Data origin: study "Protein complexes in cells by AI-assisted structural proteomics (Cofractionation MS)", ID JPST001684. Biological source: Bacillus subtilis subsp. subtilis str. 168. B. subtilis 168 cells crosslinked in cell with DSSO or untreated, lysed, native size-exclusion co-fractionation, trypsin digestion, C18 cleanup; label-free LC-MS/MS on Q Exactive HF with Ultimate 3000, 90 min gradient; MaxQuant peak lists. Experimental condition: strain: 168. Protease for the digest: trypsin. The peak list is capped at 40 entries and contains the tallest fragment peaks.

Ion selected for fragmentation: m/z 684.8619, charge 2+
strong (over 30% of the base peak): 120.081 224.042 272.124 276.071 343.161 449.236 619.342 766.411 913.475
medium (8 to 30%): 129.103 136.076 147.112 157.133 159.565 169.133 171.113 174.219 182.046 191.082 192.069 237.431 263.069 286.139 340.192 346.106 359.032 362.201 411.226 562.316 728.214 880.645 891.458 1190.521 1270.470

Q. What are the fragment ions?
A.
| m/z | ion |
|---|---|
| 147.112 | y1 |
| 362.201 | y4 |
| 449.236 | y5 |
| 562.316 | y6 |
| 619.342 | y7 |
| 766.411 | y8 |
| 913.475 | y9 |
| 272.124 | b3 |
| 343.161 | b4 |
| 129.103 | y1-H2O |
| 171.113 | internal VA |
| 286.139 | internal DVA |
| 120.081 | F immonium |

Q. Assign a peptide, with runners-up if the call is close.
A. GDVALFFGLSGTGK
Match confidence: 99%

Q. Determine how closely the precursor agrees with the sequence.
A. By calculation the m/z is 684.8615, which means an error of +0.5 ppm.

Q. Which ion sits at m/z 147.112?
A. m/z 147.112, ion y1, the last residue (K), charge 1+.

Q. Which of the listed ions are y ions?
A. y1, y4, y5, y6, y7, y8 and y9.

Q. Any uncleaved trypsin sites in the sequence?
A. Missed cleavages: none.